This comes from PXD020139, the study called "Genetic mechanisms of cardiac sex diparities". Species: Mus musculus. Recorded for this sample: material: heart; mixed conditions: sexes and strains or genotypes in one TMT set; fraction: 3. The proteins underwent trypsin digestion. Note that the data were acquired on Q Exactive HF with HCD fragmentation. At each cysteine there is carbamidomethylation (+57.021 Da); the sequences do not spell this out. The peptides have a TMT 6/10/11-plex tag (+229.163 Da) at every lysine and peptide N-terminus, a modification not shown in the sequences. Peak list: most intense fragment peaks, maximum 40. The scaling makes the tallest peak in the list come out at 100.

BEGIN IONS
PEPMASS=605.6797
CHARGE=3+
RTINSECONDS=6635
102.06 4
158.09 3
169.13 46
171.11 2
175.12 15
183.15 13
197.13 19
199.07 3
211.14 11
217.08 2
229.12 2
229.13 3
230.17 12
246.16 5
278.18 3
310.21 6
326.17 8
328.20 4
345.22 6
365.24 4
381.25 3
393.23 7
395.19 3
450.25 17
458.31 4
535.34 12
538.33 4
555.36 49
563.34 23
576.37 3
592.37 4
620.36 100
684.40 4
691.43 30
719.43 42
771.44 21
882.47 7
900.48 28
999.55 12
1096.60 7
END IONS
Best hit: YGLGVPVESEPIVAR
Match confidence: 0.99
Theoretical neutral mass: 1814.0141 Da | Error: +1.8 ppm | Backbone bonds with an ion: 14 of 14 | Protein match: Titin (Ttn, A2ASS6) | Organism: Mus musculus | Precursor neutral mass: 1814.017 Da | Stretches of unproven order: none
What each peak is: y1 (175.12); y2 (246.16); y3 (345.22); y4 (458.31); y5 (555.36); y5^2+ (278.18); y6 (684.40); y7 (771.44); y8 (900.48); y9 (999.55); y10 (1096.60); b1 (393.23); b2 (450.25); b3 (563.34); b4 (620.36); b5 (719.43); y1-NH3 (158.09); y2-NH3 (229.13); y3-NH3 (328.20); y5-NH3 (538.33); y8-H2O (882.47); a1 (365.24); a3 (535.34); a4 (592.37); a5 (691.43); internal VP-CO (169.13); internal GL (171.11); internal PI-CO (183.15); internal VP (197.13); internal ES-H2O (199.07); internal PI (211.14); internal ES (217.08); internal VE (229.12); internal PIV (310.21); internal PVE (326.17); internal PIVA (381.25); E immonium (102.06); whole tag (230.17)